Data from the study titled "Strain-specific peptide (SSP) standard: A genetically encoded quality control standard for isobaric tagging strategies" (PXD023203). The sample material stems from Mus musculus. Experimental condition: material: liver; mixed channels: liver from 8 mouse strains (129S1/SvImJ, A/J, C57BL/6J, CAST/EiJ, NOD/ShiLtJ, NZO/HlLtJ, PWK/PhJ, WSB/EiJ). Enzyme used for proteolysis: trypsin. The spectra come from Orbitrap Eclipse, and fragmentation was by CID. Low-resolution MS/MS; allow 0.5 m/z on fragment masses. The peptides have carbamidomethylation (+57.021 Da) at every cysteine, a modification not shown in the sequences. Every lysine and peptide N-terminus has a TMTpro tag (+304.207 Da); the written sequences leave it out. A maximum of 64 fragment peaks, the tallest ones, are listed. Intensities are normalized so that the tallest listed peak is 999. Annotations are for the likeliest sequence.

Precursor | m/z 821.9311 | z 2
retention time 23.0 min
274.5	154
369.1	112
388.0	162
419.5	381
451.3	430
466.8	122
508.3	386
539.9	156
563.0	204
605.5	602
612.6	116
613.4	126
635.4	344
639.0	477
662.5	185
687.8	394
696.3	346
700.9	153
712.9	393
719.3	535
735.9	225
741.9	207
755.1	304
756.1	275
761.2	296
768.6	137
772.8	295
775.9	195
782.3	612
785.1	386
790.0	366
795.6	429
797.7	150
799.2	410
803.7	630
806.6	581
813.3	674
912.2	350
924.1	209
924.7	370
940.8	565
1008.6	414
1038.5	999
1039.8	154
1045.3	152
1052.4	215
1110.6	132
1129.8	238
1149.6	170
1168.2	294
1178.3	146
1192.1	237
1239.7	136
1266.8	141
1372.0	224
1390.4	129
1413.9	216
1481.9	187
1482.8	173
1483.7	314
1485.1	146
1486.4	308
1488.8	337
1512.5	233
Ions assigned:
| m/z | ion |
|---|---|
| 451.3 | y1 |
| 508.3 | y2 |
| 605.5 | y3 |
| 719.3 | y4 |
| 1008.6 | y6 |
| 635.4 | b3 |
| 795.6 | b4 |
| 1038.5 | b6 |
| 813.3 | precursor-H2O²⁺ |
Hits:
- CVACENPGK (confidence 99%)
PTMs: only the fixed ones | Explained intensity: 25% | Bonds covered: 6 of 8 | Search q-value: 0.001 | Source protein: E3 SUMO-protein ligase RanBP2 (Ranbp2, Q9ERU9) | Species: Mus musculus | Measured neutral mass: 1641.848 Da | Order taken from the database: C1-A3